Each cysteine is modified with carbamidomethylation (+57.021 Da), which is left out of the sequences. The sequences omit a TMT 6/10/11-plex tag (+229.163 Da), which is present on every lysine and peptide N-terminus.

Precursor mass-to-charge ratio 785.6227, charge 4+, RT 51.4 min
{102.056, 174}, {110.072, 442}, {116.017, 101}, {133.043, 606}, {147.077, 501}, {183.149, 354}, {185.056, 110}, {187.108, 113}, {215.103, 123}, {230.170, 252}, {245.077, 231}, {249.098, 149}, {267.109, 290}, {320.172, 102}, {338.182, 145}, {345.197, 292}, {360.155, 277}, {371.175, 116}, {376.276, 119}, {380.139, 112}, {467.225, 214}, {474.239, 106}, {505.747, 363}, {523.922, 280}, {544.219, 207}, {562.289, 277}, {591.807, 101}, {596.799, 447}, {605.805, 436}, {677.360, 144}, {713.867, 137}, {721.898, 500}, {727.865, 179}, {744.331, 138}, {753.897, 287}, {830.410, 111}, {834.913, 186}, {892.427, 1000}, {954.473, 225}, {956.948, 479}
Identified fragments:
y1 +Q: 147.077
y4 +HEM: 544.219
y6 +SL: 744.331
y8 +PI: 954.473
b1 +D: 345.197
b2 +E: 474.239
b7^2+: 505.747
b8^2+ +I: 562.289
b9^2+ +S: 605.805
b11^2+ +PF: 727.865
b12^3+ +D: 523.922
b13^2+ +V: 834.913
b14^2+ +D: 892.427
b15^2+ +E: 956.948
b9-H2O^2+: 596.799
int DV-CO: 187.108
int DV: 215.103
int DE: 245.077
int HE-H2O: 249.098
int HE: 267.109
int SLH-H2O: 320.172
int SLH: 338.182
int PFD: 360.155
int ICP: 371.175
int HEIS: 467.225
int PISLHE: 677.360
imm(E): 102.056
imm(H): 110.072
imm(C(cam)): 133.043
cleaved tag: 230.170
Ranking:
  DEGGRHEISPFDVDEICPISLHEMQ (prob. 99%)
Modified residues: only the fixed ones; Elemental formula: C131[13C]4H208N35[15N]O46S2; Mass error: +0.9 ppm; Matched intensity: 81%; Backbone bonds with an ion: 14 of 24; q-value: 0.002; Neutral mass: 3138.462 Da; Cleavage: one end was not made by the enzyme

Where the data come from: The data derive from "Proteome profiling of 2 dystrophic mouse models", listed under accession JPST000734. The analysed material came from Mus musculus. Conditions of this sample: strain: C57BL/6 background; material: tibialis anterior muscle; health: mixed: healthy and Duchenne muscular dystrophy models; time: 80 weeks of age; multiplexed genotypes: wild type, mdx, mdx52 (3 mice each); fraction: IEF fraction 24. Digestion protease: trypsin. Mass spectrometer: Q Exactive. Fragmentation method: HCD.